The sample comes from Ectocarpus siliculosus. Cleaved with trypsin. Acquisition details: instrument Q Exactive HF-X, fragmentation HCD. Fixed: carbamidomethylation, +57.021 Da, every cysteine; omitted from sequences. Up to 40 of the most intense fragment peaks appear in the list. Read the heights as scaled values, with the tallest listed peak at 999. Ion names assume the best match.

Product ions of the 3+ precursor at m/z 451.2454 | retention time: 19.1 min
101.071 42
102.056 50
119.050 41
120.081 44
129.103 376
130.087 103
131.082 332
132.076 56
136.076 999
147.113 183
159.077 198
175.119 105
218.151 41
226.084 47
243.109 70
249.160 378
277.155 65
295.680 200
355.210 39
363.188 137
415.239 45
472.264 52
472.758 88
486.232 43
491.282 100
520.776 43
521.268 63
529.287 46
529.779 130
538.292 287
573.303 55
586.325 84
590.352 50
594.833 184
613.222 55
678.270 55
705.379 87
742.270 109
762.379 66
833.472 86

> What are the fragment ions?
Imm-Q = 101.071, Imm-E = 102.056, y1-H2O+ = 129.103, y1-NH3+ = 130.087, Imm-Y = 136.076, y1+ = 147.113, NQ internal = 243.109, a2+ = 249.160, b2+ = 277.155, y5++ = 295.680, y3+ = 363.188, y8-H2O++ = 472.264, y8-NH3++ = 472.758, NQKD internal = 486.232, y4+ = 491.282, y9-H2O++ = 529.287, y9++ = 538.292, y10-NH3++ = 586.325, y5+ = 590.352, y10++ = 594.833, y6+ = 705.379, b6+ = 762.379, y7+ = 833.472

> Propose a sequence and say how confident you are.
- YLNQKDVKSEK (prob. 99%)

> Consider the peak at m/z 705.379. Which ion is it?
The ion y6+ accounts for m/z 705.379: the last 6 residues (DVKSEK), charge 1+.

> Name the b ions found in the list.
b2 and b6.

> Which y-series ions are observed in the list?
y1, y3, y4, y5, y6, y7, y9 and y10.

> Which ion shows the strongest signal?
That peak, m/z 136.076, is Imm-Y: the immonium ion of tyrosine.